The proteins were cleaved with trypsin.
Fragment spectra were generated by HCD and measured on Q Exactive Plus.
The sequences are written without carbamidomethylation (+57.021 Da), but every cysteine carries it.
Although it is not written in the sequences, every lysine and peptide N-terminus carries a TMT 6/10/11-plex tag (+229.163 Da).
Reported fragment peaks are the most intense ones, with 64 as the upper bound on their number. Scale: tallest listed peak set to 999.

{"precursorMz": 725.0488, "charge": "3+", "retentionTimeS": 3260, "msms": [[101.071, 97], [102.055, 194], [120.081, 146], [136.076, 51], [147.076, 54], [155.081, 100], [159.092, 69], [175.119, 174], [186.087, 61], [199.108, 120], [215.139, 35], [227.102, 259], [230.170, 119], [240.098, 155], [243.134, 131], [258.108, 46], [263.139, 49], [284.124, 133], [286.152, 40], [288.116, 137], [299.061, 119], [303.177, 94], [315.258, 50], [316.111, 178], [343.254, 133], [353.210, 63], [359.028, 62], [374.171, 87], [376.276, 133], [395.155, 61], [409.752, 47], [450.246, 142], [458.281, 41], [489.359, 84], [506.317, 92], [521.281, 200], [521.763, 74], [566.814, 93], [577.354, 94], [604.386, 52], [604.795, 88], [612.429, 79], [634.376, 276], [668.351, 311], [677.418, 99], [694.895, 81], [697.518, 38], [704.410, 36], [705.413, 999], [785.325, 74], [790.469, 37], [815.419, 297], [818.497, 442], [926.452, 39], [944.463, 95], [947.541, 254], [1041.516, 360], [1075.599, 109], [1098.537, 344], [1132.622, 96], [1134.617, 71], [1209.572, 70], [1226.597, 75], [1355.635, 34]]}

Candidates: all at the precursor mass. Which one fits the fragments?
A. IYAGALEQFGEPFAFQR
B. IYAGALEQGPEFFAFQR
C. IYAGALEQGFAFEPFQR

Option B: IYAGALEQGPEFFAFQR. Matched ions (b and y): 16 for A, 20 for B and 16 for C.

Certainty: 99%
Assigned peaks:
101.071: Imm-Q
102.055: Imm-E
120.081: Imm-F
136.076: Imm-Y
155.081: internal-GP
175.119: y1+
186.087: internal-QG
199.108: internal-PE-CO
215.139: internal-LE-CO
227.102: internal-PE
230.170: whole tag
240.098: internal-EQ-H2O
243.134: internal-LE
258.108: internal-EQ
284.124: internal-GPE
286.152: y2-NH3+
303.177: y2+
315.258: a1+
343.254: b1+
374.171: internal-PEF
450.246: y3+
506.317: b2+
521.281: y4+
577.354: b3+
604.795: y10-H2O++
634.376: b4+
668.351: y5+
677.418: a5+
705.413: b5+
815.419: y6+
818.497: b6+
926.452: y7-H2O+
944.463: y7+
947.541: b7+
1041.516: y8+
1075.599: b8+
1098.537: y9+
1132.622: b9+
1209.572: y10-NH3+
1226.597: y10+
1355.635: y11+